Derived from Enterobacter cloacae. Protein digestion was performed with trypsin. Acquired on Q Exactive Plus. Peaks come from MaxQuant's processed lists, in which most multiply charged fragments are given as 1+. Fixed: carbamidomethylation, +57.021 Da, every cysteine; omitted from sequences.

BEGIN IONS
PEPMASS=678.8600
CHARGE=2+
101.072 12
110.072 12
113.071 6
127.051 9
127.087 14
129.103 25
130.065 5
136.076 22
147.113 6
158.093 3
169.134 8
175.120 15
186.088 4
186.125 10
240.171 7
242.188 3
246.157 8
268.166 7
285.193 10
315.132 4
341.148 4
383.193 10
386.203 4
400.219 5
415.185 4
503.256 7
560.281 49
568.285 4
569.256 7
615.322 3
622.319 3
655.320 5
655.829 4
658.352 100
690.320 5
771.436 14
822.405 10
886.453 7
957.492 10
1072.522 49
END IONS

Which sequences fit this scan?
IK(carb)DADLPSAQQK
Conf.: high
Other possibilities: -

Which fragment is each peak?
147.113 is y(1), 658.352 is y(6), 771.436 is y(7), 886.453 is y(8), 957.492 is y(9), 1072.522 is y(10), 622.319 is y(11)++, 285.193 is b(2), 400.219 is b(3), 129.103 is y(1)-H2O, 386.203 is y(3)-NH3, 268.166 is b(2)-NH3, 383.193 is b(3)-NH3, 569.256 is b(5)-NH3, 415.185 is internal DADL, 101.072 is Imm-Q

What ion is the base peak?
For m/z 658.352, the assignment is y(6): the last 6 residues (PSAQQK), charge 1+.

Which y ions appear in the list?
y1, y6, y7, y8, y9, y10 and y11.